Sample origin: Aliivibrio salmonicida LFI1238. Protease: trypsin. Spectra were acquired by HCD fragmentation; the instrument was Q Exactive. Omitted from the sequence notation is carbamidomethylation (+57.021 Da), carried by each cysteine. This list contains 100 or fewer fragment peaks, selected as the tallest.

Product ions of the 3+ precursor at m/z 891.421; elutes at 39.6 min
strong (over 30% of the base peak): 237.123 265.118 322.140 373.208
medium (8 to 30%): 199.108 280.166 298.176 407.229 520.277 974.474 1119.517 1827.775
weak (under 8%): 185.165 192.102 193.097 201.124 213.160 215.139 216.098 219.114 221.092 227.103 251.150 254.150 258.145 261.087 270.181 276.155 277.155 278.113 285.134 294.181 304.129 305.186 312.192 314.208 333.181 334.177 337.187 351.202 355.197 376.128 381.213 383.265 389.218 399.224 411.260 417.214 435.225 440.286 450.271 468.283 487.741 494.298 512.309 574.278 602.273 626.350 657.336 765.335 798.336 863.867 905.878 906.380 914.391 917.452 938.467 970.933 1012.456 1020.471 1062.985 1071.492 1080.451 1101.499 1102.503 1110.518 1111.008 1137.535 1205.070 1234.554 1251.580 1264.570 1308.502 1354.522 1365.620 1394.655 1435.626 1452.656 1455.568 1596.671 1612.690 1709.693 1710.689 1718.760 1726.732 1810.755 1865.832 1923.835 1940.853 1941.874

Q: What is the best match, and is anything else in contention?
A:
  TYGLPTVITNCSNNYGPYHFPEK	near certain, 98%

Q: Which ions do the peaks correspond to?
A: [(322.140, "b3"), (237.123, "a2"), (265.118, "b2"), (373.208, "y3"), (280.166, "int. PTV-H2O"), (298.176, "int. PTV"), (407.229, "a4"), (520.277, "y4"), (1119.517, "y19++"), (974.474, "y8"), (199.108, "int. PT"), (1827.775, "y15"), (411.260, "int. LPTV"), (917.452, "y7"), (914.391, "y15++"), (657.336, "y5"), (1452.656, "y12"), (1137.535, "y9"), (1726.732, "y14"), (1111.008, "y19-NH3++"), (1612.690, "y13"), (970.933, "y16++"), (435.225, "b4"), (193.097, "int. YG-CO"), (227.103, "int. PE"), (1365.620, "y11"), (304.129, "b3-H2O"), (221.092, "int. YG"), (1810.755, "y15-NH3"), (512.309, "int. PTVIT"), (185.165, "int. VI-CO"), (1251.580, "y10"), (417.214, "b4-H2O"), (276.155, "y2"), (355.197, "y3-H2O"), (906.380, "y15-NH3++ iso1"), (1020.471, "y17++"), (258.145, "y2-H2O"), (1940.853, "y16"), (1710.689, "y14-NH3 iso1"), (201.124, "int. TV"), (863.867, "y14++"), (285.134, "int. HF"), (215.139, "int. IT"), (294.181, "int. LPT-H2O"), (487.741, "y8++"), (334.177, "int. YGL"), (213.160, "int. VI"), (376.128, "int. TNC"), (1709.693, "y14-NH3"), (1234.554, "y10-NH3"), (905.878, "y15-NH3++"), (798.336, "y13-NH3++"), (1923.835, "y16-NH3"), (1110.518, "y19-H2O++"), (278.113, "int. NY"), (626.350, "int. PTVITN"), (1435.626, "y12-NH3"), (216.098, "int. TN"), (314.208, "int. TVI"), (312.192, "int. LPT")]

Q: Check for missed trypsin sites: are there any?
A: It has none.

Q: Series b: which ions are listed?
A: b2, b3 and b4.